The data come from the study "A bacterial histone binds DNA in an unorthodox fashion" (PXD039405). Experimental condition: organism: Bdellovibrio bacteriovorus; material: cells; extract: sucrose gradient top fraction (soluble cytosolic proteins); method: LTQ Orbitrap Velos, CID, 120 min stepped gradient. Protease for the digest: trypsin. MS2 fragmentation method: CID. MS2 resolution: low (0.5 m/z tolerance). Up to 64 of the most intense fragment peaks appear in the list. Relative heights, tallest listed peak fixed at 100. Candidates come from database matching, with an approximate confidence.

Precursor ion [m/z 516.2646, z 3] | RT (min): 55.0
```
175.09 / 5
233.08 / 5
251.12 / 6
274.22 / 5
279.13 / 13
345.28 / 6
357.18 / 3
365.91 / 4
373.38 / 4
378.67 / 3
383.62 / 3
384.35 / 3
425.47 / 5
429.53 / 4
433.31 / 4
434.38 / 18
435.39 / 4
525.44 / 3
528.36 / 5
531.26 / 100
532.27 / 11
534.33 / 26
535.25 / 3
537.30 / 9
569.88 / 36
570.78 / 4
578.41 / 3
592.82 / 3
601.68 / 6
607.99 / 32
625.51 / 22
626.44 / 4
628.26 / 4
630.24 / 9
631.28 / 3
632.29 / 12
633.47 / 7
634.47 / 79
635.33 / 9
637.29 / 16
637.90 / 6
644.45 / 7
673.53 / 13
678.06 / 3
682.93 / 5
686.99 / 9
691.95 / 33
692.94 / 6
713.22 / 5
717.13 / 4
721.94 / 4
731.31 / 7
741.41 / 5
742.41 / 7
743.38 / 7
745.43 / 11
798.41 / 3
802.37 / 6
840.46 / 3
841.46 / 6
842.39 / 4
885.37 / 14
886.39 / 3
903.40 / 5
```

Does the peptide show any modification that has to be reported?
The answer is no.

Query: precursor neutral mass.
1545.772 Da, obtained as 3 × (m/z − 1.00728).

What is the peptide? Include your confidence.
  RDQTETATLGEAVR, probability 99%

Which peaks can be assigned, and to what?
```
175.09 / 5 [y1]
233.08 / 5 [none]
251.12 / 6 [none]
274.22 / 5 [y2]
279.13 / 13 [none]
345.28 / 6 [y3]
357.18 / 3 [none]
365.91 / 4 [none]
373.38 / 4 [y7(2+)]
378.67 / 3 [none]
383.62 / 3 [none]
384.35 / 3 [none]
425.47 / 5 [none]
429.53 / 4 [none]
433.31 / 4 [none]
434.38 / 18 [none]
435.39 / 4 [none]
525.44 / 3 [none]
528.36 / 5 [none]
531.26 / 100 [y5]
532.27 / 11 [y5 iso1]
534.33 / 26 [none]
535.25 / 3 [none]
537.30 / 9 [b10(2+)]
569.88 / 36 [none]
570.78 / 4 [none]
578.41 / 3 [none]
592.82 / 3 [none]
601.68 / 6 [none]
607.99 / 32 [none]
625.51 / 22 [none]
626.44 / 4 [none]
628.26 / 4 [none]
630.24 / 9 [b5]
631.28 / 3 [b5 iso1]
632.29 / 12 [none]
633.47 / 7 [none]
634.47 / 79 [none]
635.33 / 9 [none]
637.29 / 16 [b12(2+)]
637.90 / 6 [none]
644.45 / 7 [y6]
673.53 / 13 [none]
678.06 / 3 [none]
682.93 / 5 [none]
686.99 / 9 [b13(2+) or y13-H2O(2+)]
691.95 / 33 [none]
692.94 / 6 [none]
713.22 / 5 [none]
717.13 / 4 [none]
721.94 / 4 [none]
731.31 / 7 [b6]
741.41 / 5 [none]
742.41 / 7 [none]
743.38 / 7 [none]
745.43 / 11 [y7]
798.41 / 3 [none]
802.37 / 6 [b7]
840.46 / 3 [none]
841.46 / 6 [none]
842.39 / 4 [none]
885.37 / 14 [b8-H2O]
886.39 / 3 [none]
903.40 / 5 [b8]
```

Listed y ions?
y1, y2, y3, y5, y6 and y7.

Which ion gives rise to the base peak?
The signal at m/z 531.26 corresponds to y5, namely the last 5 residues (GEAVR), charge 1+.

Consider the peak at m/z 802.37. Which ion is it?
m/z: 802.37 | Ion: b7 | Description: the first 7 residues (RDQTETA), charge 1+

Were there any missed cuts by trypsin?
Uncut after R1; total 1.